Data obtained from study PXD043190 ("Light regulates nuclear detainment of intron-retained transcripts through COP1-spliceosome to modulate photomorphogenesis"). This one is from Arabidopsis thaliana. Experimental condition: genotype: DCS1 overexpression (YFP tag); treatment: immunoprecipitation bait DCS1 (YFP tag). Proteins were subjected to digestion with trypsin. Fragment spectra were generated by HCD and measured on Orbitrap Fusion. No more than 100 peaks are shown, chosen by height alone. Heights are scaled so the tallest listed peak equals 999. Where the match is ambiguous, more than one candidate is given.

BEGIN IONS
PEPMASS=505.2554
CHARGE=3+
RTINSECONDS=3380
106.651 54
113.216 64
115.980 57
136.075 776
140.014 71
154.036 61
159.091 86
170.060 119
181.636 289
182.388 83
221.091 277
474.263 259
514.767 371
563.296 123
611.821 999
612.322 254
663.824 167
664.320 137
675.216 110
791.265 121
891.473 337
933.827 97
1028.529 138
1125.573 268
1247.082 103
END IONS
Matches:
* YGAPPHGGFGVGLER | 90%
Precursor mass error: -2.0 ppm
Share of listed intensity explained: 70%
Backbone bonds with an ion: 6 of 14
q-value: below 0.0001
Fragment ions: 136.075 (Y immonium); 221.091 (b2); 474.263 (y4); 514.767 (y10++); 563.296 (y11++); 611.821 (y12++); 612.322 (y12++ M+1); 891.473 (y9); 1028.529 (y10); 1125.573 (y11)